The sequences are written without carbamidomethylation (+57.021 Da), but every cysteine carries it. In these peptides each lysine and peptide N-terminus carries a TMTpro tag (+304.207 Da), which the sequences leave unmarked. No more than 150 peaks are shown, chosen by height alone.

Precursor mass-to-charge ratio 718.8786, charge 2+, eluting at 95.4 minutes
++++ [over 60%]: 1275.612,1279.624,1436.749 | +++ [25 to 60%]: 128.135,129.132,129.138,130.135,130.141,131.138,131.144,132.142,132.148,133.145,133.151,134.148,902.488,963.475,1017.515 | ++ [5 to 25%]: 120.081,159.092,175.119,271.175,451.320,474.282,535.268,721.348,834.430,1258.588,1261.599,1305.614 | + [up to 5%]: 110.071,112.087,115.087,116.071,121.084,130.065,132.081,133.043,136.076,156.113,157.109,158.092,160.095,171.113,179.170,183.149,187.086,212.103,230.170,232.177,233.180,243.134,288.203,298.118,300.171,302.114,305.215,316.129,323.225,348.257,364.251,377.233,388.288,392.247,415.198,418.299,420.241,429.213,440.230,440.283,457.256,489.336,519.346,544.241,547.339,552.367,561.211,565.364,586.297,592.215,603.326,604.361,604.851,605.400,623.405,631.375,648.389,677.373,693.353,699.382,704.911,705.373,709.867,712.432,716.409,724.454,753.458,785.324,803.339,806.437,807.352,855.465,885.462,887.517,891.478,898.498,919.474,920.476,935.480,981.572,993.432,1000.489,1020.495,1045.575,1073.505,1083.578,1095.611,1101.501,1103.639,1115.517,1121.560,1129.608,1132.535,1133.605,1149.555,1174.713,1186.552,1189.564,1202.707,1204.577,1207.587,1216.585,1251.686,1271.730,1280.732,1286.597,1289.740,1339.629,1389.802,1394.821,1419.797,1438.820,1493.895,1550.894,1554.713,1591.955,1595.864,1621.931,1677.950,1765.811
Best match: DDWLEWLR
Match confidence: 0.99
Not ruled out: none
Modified residues: only the fixed ones
Elemental formula: C61[13C]7H98N14[15N]2O18
Backbone bonds with an ion: 7 of 7
From protein: Serine/threonine-protein kinase mTOR (Mtor, P42346)
Position in protein: 1278-1285
Organism: Rattus norvegicus
Fragment annotation: 112.087 [Imm-R-NH3]; 128.135 [tag reporter]; 129.132 [tag reporter]; 129.138 [tag reporter]; 130.135 [tag reporter]; 130.141 [tag reporter]; 131.138 [tag reporter]; 131.144 [tag reporter]; 132.142 [tag reporter]; 132.148 [tag reporter]; 133.145 [tag reporter]; 133.151 [tag reporter]; 134.148 [tag reporter]; 157.109 [y1-H2O]; 158.092 [y1-NH3]; 159.092 [Imm-W]; 160.095 [Imm-W isotope]; 175.119 [y1]; 271.175 [y2-NH3]; 288.203 [y2]; 305.215 [whole tag]; 392.247 [a1]; 415.198 [int DWL]; 420.241 [b1]; 429.213 [int WLE]; 457.256 [y3-NH3]; 474.282 [y3]; 535.268 [b2]; 544.241 [int DWLE]; 586.297 [y4-NH3]; 603.326 [y4]; 693.353 [a3]; 699.382 [y5-NH3]; 709.867 [parent-H2O^2+]; 716.409 [y5]; 721.348 [b3]; 806.437 [a4]; 834.430 [b4]; 885.462 [y6-NH3]; 902.488 [y6]; 935.480 [a5]; 963.475 [b5]; 1000.489 [y7-NH3]; 1017.515 [y7]; 1121.560 [a6]; 1149.555 [b6]; 1436.749 [parent]

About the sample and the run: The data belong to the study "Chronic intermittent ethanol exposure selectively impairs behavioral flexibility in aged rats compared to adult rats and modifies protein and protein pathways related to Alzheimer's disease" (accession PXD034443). Organism of origin: Rattus norvegicus. Recorded for this sample: material: hippocampus; time: aged (70 weeks old at start); tmt mix: ethanol gavage and water gavage rats; fraction: 4. Peptides were produced with trypsin as the protease. Acquired on Q Exactive HF.